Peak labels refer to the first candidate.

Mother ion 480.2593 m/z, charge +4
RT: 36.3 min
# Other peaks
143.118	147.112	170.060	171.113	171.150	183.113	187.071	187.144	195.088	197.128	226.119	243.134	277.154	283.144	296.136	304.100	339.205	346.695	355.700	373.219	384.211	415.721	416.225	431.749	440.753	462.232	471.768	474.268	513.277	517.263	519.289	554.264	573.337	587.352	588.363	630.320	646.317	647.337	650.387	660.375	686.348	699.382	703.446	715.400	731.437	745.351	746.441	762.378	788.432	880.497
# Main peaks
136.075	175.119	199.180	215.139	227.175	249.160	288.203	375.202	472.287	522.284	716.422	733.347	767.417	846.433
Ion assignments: {"175.119": "y1 +R", "472.287": "y4 +PVT", "573.337": "y5 +T", "355.700": "y6²⁺ +H", "767.417": "y7 +G", "384.211": "y7²⁺", "880.497": "y8 +I", "440.753": "y8²⁺", "522.284": "y9²⁺ +Y", "519.289": "b4", "762.378": "b6 +NE", "346.695": "y6-H2O²⁺", "375.202": "y7-H2O²⁺", "431.749": "y8-H2O²⁺", "513.277": "y9-H2O²⁺", "339.205": "b3-NH3", "745.351": "b6-NH3", "296.136": "internal-GHT", "136.075": "immonium Y"}
Peptide: LKNYNEIYIGHTPVTR - 99%
Theoretical neutral mass: 1917.0108 Da | Explained intensity: 33% | Bond coverage: 9 of 15 | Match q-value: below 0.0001 | Residues whose order the peaks leave open: L1-Y4, N5-E6, P13-T15

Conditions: Sample: Maribacter sp. MAR_2009_72. The study asks how particle-associated Maribacter strains degrade laminarin without a canonical polysaccharide utilization locus. Maribacter sp. MAR_2009_72 was grown on limiting casamino acids alone or with added laminarin, glucose or galactose, in triplicate cultures, and whole-cell proteomes were compared. Sample conditions: strain: MAR_2009_72 (DSM 29384); material: cells; medium: HaHa_100V with 0.3 g/L casamino acids; treatment: galactose; dose: 2 g/L; time: harvest at OD600 0.25. Proteolysis: trypsin. Fragment spectra were generated by HCD and measured on Q Exactive HF.